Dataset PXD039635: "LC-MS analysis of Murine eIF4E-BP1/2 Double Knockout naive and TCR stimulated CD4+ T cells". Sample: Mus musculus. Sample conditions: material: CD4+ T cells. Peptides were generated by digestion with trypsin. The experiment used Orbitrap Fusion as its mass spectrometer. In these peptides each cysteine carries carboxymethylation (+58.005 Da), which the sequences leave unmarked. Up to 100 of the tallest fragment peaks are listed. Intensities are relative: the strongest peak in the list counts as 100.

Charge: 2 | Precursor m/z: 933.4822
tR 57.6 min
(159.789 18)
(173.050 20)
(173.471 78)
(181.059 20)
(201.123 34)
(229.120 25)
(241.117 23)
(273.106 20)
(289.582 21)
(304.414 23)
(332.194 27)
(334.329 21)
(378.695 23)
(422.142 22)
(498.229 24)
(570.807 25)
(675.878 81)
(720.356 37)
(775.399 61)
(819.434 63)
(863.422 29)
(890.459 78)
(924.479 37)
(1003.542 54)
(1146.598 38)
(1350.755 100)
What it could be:
#1 DIESAPLHIAVTGETGAGK, 90%
Modifications: none
Formula: C80H132N22O29
Calculated monoisotopic mass: 1864.9531 Da
Mass error: -1.7 ppm
Share of listed intensity explained: 65%
Bonds covered: 8 of 18
Taxon: Mus musculus
Fragment ions: 332.19 (y(4)), 720.36 (y(8)), 819.43 (y(9)), 890.46 (y(10)), 1003.54 (y(11)), 570.81 (y(12)++), 1350.76 (y(14)), 675.88 (y(14)++), 229.12 (b(2)), 863.42 (b(8)), 1146.60 (b(11)), 498.23 (b(5)-H2O), 201.12 (a(2)), 924.48 (prec-H2O++)